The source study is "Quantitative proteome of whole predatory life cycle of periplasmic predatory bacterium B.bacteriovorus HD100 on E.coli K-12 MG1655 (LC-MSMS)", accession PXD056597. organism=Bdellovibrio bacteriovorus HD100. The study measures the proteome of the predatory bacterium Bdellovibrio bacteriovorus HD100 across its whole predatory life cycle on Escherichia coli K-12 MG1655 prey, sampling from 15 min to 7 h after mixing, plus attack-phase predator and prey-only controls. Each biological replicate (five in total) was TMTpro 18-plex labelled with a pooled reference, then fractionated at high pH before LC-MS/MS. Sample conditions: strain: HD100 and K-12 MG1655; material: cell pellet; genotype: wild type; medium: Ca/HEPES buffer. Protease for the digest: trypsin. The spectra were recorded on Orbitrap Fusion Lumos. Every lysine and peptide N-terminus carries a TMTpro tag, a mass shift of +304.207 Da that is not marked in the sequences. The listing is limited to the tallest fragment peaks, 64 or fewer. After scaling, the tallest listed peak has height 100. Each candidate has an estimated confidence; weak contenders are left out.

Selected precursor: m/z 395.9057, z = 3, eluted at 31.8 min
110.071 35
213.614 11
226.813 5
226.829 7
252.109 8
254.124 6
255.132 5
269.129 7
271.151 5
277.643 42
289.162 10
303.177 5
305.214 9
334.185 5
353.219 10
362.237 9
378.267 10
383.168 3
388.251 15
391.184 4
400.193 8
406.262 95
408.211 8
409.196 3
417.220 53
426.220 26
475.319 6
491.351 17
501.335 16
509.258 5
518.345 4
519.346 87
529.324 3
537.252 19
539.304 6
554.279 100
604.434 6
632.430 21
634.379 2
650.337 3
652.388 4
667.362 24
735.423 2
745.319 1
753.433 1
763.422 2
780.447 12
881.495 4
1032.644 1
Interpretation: TLIHNRQ
P(correct): 0.99
Other possibilities: none
Modifications: only the fixed ones | Formula: C45[13C]7H89N15[15N]2O14 | Calculated mass: 1184.6950 Da | Share of listed intensity explained: 79% | Bond coverage: 5 of 6 | Protein: Uncharacterized protein (Bd1320, Q6MND8) | Species: Bdellovibrio bacteriovorus | Order taken from the database: R6-Q7
Peaks accounted for: immonium H at 110.071, HN internal at 252.109, y4-NH3++ at 269.129, NR internal at 271.151, y4++ at 277.643, y2+ at 303.177, tag ion at 305.214, y5++ at 334.185, a1+ at 378.267, y3-NH3+ at 400.193, b1+ at 406.262, HNR internal at 408.211, y3+ at 417.220, a2+ at 491.351, b2-H2O+ at 501.335, b2+ at 519.346, y4-NH3+ at 537.252, y4+ at 554.279, a3+ at 604.434, b3+ at 632.430, y5-NH3+ at 650.337, y5+ at 667.362, y6-NH3+ at 763.422, y6+ at 780.447